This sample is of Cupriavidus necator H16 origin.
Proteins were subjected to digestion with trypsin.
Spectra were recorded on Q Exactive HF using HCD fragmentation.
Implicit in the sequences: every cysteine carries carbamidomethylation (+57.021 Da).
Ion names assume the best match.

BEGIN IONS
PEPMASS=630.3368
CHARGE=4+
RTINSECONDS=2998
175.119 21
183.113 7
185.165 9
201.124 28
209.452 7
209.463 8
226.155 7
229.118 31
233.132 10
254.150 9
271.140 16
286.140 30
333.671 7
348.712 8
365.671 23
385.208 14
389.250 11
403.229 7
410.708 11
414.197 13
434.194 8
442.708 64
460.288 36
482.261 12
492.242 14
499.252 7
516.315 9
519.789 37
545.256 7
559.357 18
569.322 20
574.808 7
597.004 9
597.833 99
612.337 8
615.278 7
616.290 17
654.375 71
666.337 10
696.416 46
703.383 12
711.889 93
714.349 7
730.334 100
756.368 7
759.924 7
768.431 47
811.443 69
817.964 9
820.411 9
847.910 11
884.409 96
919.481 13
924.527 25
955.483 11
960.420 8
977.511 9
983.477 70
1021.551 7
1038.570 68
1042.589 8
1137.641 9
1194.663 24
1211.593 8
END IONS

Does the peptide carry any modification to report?
Yes, namely oxidation on M1.

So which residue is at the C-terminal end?
R, arginine.

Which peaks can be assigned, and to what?
- 175.119: y1
- 389.250: y3
- 460.288: y4
- 559.357: y5
- 696.416: y6
- 348.712: y6(2+)
- 811.443: y7
- 924.527: y8
- 1038.570: y9
- 519.789: y9(2+)
- 1137.641: y10
- 569.322: y10(2+)
- 1194.663: y11
- 597.833: y11(2+)
- 654.375: y12(2+)
- 711.889: y13(2+)
- 768.431: y14(2+)
- 817.964: y15(2+)
- 597.004: y17(3+)
- 545.256: b4
- 616.290: b5
- 730.334: b6
- 365.671: b6(2+)
- 414.197: b7(2+)
- 884.409: b8
- 442.708: b8(2+)
- 983.477: b9
- 492.242: b9(2+)
- 1211.593: b11
- 1021.551: y9-NH3
- 703.383: y13-NH3(2+)
- 759.924: y14-NH3(2+)
- 666.337: b6-CH4SO
- 820.411: b8-CH4SO
- 434.194: b8-NH3(2+)
- 919.481: b9-CH4SO
- 233.132: a2
- 955.483: a9
- 201.124: int ID-CO
- 229.118: int ID
- 254.150: int PGV
- 271.140: int GVN
- 286.140: int DLG
- 385.208: int GVID
- 482.261: int PGVID

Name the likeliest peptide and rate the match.
M[Oxidation]IFHANPGVIDLGVNIDHVATLR
How sure: 0.99

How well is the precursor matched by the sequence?
Using the theoretical m/z of 630.3363, one obtains an error of +0.7 ppm.

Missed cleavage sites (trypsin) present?
No missed cleavages.